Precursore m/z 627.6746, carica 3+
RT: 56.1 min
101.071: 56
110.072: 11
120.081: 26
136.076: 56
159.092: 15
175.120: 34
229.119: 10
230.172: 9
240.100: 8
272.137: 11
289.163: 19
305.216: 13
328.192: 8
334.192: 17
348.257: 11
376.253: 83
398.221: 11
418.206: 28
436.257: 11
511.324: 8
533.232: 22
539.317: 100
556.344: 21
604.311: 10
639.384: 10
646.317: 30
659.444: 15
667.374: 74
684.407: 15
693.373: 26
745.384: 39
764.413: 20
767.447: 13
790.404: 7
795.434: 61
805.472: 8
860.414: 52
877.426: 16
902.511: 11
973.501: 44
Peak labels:
- 175.120: y(1)
- 289.163: y(2)
- 418.206: y(3)
- 533.232: y(4)
- 646.317: y(5)
- 745.384: y(6)
- 860.414: y(7)
- 973.501: y(8)
- 376.253: b(1)
- 539.317: b(2)
- 667.374: b(3)
- 795.434: b(4)
- 272.137: y(2)-NH3
- 348.257: a(1)
- 511.324: a(2)
- 639.384: a(3)
- 229.119: internal LD
- 101.071: Imm-Q
- 136.076: Imm-Y
- 305.216: intact tag
Best candidate: [TMTpro]-AYQQILDVLDENR
Confidence: firm, 99%
Also possible: -
Modifications: a TMTpro tag on the N-terminus
Molecular formula: C76[13C]7H134N20[15N]2O27
Calculated mass: 1879.9964 Da
Precursor mass error: +2.9 ppm
Matched intensity: 73%
Backbone bonds with an ion: 12 of 12
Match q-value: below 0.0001
Taxon: Mus musculus
Measured neutral mass: 1880.002 Da

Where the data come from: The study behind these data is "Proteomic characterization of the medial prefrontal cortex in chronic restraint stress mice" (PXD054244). Material from Mus musculus was analysed. The sample: material: medial prefrontal cortex. Enzyme used for proteolysis: trypsin. Mass spectrometer: Orbitrap Fusion Lumos.